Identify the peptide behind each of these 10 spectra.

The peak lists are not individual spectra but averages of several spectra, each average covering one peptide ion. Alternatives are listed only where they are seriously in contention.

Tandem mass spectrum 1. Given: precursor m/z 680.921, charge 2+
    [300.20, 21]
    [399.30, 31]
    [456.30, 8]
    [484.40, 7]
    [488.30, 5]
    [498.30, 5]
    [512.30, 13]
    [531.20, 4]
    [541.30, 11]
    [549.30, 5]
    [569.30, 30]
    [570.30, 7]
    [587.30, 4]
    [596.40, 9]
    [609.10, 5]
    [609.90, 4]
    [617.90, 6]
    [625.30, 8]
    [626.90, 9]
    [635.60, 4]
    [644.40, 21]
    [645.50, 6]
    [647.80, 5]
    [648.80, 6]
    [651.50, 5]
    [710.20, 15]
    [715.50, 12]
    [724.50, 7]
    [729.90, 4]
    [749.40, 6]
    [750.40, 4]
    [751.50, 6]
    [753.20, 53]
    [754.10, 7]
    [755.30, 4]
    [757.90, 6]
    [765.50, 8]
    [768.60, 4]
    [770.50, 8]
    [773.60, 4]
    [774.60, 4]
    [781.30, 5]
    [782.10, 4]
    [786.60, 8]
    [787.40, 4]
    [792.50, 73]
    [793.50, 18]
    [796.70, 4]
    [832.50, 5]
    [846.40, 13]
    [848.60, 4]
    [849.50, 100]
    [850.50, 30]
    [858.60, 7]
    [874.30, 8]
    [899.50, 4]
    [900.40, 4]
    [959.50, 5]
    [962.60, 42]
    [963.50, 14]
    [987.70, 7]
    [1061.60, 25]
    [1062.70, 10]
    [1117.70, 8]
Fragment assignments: y(6) 596.40, y(8) 792.50, y(9) 849.50, y(10) 962.60, y(11) 1061.60, b(2) 300.20, b(3) 399.30, b(4) 512.30, b(5) 569.30, b(7) 765.50, b(11) 1117.70, y(9)-NH3 832.50, a(4) 484.40, a(5) 541.30, b(5) 13C 570.30, y(8) 13C 793.50, y(9) 13C 850.50, y(10) 13C 963.50, y(11) 13C 1062.70
Suggested sequence: LWVLGPVPALAPK, probability 99%
Modifications: none | Calculated monoisotopic mass: 1359.8278 Da | Organism: Escherichia coli

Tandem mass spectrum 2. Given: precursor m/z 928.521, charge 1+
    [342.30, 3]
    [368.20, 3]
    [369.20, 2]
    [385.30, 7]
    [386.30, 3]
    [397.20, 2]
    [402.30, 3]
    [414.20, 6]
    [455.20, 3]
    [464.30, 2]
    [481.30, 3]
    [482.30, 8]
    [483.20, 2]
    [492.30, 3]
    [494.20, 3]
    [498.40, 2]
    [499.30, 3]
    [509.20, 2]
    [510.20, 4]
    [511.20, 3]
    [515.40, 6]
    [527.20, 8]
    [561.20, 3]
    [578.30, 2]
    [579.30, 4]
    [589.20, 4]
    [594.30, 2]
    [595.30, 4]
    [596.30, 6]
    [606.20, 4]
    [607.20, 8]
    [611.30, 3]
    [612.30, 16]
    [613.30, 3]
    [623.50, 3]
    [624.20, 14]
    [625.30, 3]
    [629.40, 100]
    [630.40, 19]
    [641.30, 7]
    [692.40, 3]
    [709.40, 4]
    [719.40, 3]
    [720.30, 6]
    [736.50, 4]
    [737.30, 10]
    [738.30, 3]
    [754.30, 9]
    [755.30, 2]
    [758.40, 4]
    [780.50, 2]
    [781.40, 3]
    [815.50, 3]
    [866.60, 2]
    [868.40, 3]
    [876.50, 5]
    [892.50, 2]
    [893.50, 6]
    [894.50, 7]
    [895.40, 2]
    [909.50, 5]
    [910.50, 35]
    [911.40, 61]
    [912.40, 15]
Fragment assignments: y(5) 629.40, b(7) 754.30, y(5)-NH3 612.30, precursor-H2O 910.50, precursor-NH3 911.40, y(5)-NH3 13C 613.30, y(5) 13C 630.40, b(7) 13C 755.30
Suggested sequence: IGENINIR, probability 99%
Modifications: none | Calculated monoisotopic mass: 927.5138 Da | Organism: Escherichia coli

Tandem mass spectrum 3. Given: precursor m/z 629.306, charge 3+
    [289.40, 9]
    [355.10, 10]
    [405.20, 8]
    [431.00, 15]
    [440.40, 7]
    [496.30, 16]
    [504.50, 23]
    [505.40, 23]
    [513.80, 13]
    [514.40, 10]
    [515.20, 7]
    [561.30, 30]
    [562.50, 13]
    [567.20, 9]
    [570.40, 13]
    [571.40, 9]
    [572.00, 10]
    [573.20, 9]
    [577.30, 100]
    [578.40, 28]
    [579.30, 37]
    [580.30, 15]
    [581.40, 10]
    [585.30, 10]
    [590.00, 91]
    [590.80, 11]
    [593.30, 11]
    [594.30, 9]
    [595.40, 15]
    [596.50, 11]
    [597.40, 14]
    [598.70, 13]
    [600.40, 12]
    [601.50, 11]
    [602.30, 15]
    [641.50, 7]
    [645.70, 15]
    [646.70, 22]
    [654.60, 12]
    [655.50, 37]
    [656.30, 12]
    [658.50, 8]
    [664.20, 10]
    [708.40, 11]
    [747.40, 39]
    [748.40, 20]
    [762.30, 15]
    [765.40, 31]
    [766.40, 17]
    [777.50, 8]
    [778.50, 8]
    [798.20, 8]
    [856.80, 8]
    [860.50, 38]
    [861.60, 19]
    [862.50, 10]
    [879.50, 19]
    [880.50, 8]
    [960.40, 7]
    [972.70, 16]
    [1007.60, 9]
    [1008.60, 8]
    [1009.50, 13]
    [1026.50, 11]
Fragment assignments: y(5) 577.30, y(6) 708.40, y(7) 765.40, y(8) 879.50, y(8)^2 440.40, y(9) 1026.50, y(9)^2 513.80, y(10)^2 570.40, y(12)^2 654.60, b(5) 579.30, b(7) 747.40, b(8) 860.50, b(8)^2 431.00, b(9) 1007.60, b(9)^2 504.50, b(11)^2 590.00, b(12)^2 655.50, b(14)^2 777.50, b(16)^2 856.80, b(6)-H2O 658.50, y(5) 13C 578.40, b(5) 13C 580.30, b(7) 13C 748.40, y(7) 13C 766.40, b(8) 13C 861.60, y(8) 13C 880.50
Suggested sequence: HAEQLPALFNGMPM[Oxidation]GTR, probability 99%
Modifications: oxidation on M14 | Calculated monoisotopic mass: 1884.8975 Da | Organism: Escherichia coli

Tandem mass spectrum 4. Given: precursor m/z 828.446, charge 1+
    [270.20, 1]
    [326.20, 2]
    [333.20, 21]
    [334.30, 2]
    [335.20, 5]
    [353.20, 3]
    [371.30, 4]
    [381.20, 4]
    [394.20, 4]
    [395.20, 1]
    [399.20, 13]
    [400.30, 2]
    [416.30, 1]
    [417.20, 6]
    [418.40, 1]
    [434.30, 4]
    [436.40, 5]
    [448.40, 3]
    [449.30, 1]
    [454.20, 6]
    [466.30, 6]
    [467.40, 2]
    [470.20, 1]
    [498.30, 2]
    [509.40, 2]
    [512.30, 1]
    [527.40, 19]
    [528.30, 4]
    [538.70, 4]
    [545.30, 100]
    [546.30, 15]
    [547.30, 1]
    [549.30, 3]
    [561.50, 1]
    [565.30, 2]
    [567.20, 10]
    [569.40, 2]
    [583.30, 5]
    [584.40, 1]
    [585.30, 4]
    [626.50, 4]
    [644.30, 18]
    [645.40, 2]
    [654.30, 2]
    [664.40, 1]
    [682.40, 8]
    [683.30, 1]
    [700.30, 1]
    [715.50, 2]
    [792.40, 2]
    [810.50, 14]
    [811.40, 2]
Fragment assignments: y(3) 333.20, y(5) 545.30, y(6) 644.30, b(7) 682.40, y(5)-H2O 527.40, precursor-H2O 810.50, y(5)-H2O 13C 528.30, y(5) 13C 546.30, y(6) 13C 645.40, b(7) 13C 683.30
Suggested sequence: IAVPDGEK, probability 99%
Modifications: none | Calculated monoisotopic mass: 827.4389 Da | Organism: Escherichia coli

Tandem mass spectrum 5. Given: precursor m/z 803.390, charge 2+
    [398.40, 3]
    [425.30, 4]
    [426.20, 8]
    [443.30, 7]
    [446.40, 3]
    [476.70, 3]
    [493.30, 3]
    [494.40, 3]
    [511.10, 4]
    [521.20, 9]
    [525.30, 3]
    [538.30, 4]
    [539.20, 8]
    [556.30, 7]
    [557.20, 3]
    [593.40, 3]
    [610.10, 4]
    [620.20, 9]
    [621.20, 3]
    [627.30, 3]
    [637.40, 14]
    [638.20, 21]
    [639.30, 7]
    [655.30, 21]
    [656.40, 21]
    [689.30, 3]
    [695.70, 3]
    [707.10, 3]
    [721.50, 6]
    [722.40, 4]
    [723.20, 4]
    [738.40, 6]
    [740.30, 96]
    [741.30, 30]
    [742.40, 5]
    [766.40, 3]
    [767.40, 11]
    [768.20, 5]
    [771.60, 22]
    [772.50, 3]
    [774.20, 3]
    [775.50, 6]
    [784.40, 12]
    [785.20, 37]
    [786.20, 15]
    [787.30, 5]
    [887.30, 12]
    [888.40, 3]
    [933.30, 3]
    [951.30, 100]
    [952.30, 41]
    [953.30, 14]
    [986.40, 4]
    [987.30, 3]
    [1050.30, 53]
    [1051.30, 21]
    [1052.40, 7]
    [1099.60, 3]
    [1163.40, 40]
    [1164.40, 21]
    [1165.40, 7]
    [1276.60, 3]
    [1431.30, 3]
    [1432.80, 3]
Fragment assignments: y(6) 707.10, y(8) 951.30, y(9) 1050.30, y(10) 1163.40, y(11) 1276.60, b(5) 443.30, b(6) 556.30, b(7) 655.30, y(6)-H2O 689.30, y(8)-H2O 933.30, b(5)-H2O 425.30, b(5)-NH3 426.20, b(6)-H2O 538.30, b(6)-NH3 539.20, b(7)-H2O 637.40, b(7)-NH3 638.20, b(8)-H2O 784.40, a(7) 627.30, b(6) 13C 557.20, b(7)-NH3 13C 639.30, y(8) 13C 952.30, y(9) 13C 1051.30, y(10) 13C 1164.40
Suggested sequence: GSANILVM[Oxidation]PNM[Oxidation]EAAR, probability 99%
Modifications: oxidation on M8 and oxidation on M11 | Calculated monoisotopic mass: 1604.7651 Da | Organism: Escherichia coli

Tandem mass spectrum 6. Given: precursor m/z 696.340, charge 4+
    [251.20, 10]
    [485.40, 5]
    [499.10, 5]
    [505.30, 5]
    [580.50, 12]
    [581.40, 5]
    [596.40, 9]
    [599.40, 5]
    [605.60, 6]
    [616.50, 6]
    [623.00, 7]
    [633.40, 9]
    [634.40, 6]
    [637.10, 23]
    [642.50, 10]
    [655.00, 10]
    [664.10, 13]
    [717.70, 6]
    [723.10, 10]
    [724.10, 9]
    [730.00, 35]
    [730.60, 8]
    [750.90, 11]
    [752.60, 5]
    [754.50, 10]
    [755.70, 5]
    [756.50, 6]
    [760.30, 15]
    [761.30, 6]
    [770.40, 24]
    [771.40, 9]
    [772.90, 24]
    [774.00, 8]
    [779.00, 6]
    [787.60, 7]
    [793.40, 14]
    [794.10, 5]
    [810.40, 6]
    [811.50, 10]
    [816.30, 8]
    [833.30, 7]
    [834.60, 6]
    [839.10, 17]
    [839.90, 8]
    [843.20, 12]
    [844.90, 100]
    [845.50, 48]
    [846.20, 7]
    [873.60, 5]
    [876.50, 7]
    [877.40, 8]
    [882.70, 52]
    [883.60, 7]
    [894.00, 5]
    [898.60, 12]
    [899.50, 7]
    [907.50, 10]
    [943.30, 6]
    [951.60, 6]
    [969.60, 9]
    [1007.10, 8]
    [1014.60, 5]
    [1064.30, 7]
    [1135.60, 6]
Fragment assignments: y(5) 505.30, y(6) 633.40, y(7) 770.40, y(8) 898.60, y(9) 969.60, y(9)^2 485.40, y(12)^2 642.50, y(16)^2 894.00, y(19)^3 730.00, y(20)^3 772.90, y(22)^3 844.90, y(23)^3 882.70, b(2) 251.20, b(5) 596.40, b(9)^2 580.50, b(10)^2 637.10, b(13)^2 779.00, b(14)^2 843.20, b(15)^2 907.50, b(17)^2 1007.10, b(19)^3 760.30, b(20)^3 793.40, y(7) 13C 771.40, y(8) 13C 899.50
Suggested sequence: HLTDEERDYIINGQEAQHQVSTAK, probability 99%
Modifications: none | Calculated monoisotopic mass: 2781.3318 Da | Organism: Escherichia coli

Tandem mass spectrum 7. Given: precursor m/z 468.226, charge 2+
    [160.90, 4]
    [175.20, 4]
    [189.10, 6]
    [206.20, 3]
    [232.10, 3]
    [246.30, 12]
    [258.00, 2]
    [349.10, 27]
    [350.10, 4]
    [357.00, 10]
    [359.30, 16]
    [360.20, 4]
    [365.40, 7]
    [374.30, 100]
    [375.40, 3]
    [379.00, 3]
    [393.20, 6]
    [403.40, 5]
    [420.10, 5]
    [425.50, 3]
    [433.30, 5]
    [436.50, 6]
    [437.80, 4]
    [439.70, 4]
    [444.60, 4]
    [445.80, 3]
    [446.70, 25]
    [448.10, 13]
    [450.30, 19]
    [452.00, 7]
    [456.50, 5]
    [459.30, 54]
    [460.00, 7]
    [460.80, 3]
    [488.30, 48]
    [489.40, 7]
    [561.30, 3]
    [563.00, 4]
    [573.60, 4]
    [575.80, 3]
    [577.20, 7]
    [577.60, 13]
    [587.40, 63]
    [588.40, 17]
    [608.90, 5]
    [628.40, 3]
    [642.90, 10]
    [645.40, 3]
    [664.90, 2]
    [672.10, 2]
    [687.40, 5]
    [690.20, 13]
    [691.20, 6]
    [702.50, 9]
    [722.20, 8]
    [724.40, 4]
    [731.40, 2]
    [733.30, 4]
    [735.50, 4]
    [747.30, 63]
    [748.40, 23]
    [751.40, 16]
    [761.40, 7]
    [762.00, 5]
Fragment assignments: y(1) 175.20, y(2) 246.30, y(3) 359.30, y(4) 488.30, y(5) 587.40, y(6) 747.30, y(6)^2 374.30, b(2) 189.10, b(3) 349.10, b(4) 448.10, b(5) 577.20, b(6) 690.20, b(7) 761.40, precursor-H2O^2 459.30, b(3) 13C 350.10, y(3) 13C 360.20, y(4) 13C 489.40, y(5) 13C 588.40, b(6) 13C 691.20, y(6) 13C 748.40
Suggested sequence: GMC[Carbamidomethyl]VELAR, probability 99%
Modifications: carbamidomethylation on C3 | Calculated monoisotopic mass: 934.4365 Da | Organism: Escherichia coli

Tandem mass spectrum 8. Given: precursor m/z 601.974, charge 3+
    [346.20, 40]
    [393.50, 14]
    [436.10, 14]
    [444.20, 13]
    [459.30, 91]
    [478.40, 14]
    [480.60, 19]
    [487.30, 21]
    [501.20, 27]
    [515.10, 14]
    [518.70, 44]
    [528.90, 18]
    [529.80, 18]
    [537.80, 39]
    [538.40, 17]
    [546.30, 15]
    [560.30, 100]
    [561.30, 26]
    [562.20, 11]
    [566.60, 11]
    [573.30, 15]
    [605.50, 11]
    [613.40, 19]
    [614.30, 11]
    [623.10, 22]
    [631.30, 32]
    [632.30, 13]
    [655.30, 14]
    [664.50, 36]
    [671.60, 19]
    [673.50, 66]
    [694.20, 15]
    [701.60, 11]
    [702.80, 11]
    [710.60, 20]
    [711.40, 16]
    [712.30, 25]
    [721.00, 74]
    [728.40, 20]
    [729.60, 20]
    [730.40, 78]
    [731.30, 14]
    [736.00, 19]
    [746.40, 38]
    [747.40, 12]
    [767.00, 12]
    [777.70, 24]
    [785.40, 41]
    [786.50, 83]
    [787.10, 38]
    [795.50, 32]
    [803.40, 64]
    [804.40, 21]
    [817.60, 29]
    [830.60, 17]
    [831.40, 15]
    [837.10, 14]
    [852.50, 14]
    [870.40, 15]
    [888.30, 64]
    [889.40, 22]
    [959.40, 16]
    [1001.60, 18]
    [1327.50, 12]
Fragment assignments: y(3) 346.20, y(4) 459.30, y(6) 631.30, y(7) 746.40, y(8) 803.40, y(10)^2 487.30, y(11)^2 537.80, y(16)^2 795.50, b(7) 730.40, b(9) 888.30, b(10) 1001.60, b(10)^2 501.20, b(14)^2 673.50, b(16)^2 787.10, y(6)-H2O 613.40, y(7)-H2O 728.40, y(8)-H2O 785.40, y(10)-H2O^2 478.40, y(11)-H2O^2 528.90, y(15)-H2O^2 736.00, y(17)-H2O^2 837.10, b(7)-H2O 712.30, b(9)-H2O 870.40, b(14)-H2O^2 664.50, b(15)-H2O^2 721.00, y(5) or b(5) 560.30, y(13)^2 or b(13)^2 623.10, y(6) 13C 632.30, b(7) 13C 731.30, y(7) 13C 747.40, y(8) 13C 804.40, b(9) 13C 889.40
Suggested sequence: ITTEDGITGLGDATLNGR, probability 99%
Modifications: none | Calculated monoisotopic mass: 1802.9010 Da | Organism: Escherichia coli

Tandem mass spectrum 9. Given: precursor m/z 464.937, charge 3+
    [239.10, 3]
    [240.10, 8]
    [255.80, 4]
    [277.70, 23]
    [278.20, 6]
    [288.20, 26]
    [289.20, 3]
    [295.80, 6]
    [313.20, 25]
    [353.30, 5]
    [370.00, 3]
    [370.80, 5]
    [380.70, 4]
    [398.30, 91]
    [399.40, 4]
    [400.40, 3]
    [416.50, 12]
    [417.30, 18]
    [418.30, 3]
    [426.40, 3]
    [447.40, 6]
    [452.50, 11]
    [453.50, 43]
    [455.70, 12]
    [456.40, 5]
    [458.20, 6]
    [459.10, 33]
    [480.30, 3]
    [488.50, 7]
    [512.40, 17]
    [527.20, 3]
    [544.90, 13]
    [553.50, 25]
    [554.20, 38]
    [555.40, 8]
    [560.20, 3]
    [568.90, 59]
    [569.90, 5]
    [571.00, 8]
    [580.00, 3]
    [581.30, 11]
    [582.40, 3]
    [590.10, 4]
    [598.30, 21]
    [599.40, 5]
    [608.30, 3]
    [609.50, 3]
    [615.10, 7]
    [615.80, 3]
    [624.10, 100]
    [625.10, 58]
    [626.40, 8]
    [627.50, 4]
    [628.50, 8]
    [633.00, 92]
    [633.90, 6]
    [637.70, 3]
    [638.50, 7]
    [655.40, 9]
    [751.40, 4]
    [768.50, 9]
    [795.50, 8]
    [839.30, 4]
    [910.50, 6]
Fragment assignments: y(2) 288.20, y(3) 417.30, y(4) 554.20, y(4)^2 277.70, y(5)^2 313.20, y(7) 795.50, y(7)^2 398.30, y(8) 910.50, y(8)^2 455.70, y(9)^2 512.40, y(10)^2 568.90, y(11)^2 633.00, b(5) 598.30, b(6) 655.40, b(7) 768.50, b(10)^2 553.50, b(2)-H2O 239.10, b(2)-NH3 240.10, b(5)-NH3 581.30, precursor-H2O^3 459.10, y(3) 13C 418.30, b(5)-NH3 13C 582.40, b(5) 13C 599.40
Suggested sequence: KQLIDGIAHELR, probability 99%
Modifications: none | Calculated monoisotopic mass: 1391.7885 Da | Organism: Escherichia coli

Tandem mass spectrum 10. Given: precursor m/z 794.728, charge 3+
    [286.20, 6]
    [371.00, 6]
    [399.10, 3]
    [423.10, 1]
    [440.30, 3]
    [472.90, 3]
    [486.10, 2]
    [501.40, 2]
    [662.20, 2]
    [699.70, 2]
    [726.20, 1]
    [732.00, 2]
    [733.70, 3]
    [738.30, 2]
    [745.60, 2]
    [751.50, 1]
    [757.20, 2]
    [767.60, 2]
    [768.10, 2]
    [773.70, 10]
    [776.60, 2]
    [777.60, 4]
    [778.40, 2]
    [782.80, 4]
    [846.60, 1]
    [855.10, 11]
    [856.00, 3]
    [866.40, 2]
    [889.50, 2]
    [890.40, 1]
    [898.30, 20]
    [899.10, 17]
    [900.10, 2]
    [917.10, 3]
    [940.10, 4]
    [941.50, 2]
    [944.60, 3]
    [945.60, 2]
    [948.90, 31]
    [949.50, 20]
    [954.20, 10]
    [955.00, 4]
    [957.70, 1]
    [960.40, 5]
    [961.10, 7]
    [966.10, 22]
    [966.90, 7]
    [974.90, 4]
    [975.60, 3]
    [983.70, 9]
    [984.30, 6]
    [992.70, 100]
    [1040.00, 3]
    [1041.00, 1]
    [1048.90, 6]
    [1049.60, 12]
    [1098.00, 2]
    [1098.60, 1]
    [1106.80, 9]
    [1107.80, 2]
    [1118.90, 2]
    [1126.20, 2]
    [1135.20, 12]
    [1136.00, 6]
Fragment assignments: y(6) 745.60, y(8) 944.60, y(8)^2 472.90, y(15)^2 855.10, y(16)^2 898.30, y(17)^2 948.90, y(18)^2 992.70, y(20)^2 1106.80, y(21)^2 1135.20, b(3) 286.20, b(4) 399.10, y(18)-H2O^2 983.70, y(8) 13C 945.60
Suggested sequence: IGDISTSNEM[Oxidation]STADAKEDLIKK, probability 99%
Modifications: oxidation on M10 | Calculated monoisotopic mass: 2381.1632 Da | Organism: Escherichia coli

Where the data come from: Sample origin: Escherichia coli. MS/MS fragmentation: CID. Expect fragment mass errors of up to 0.5 m/z.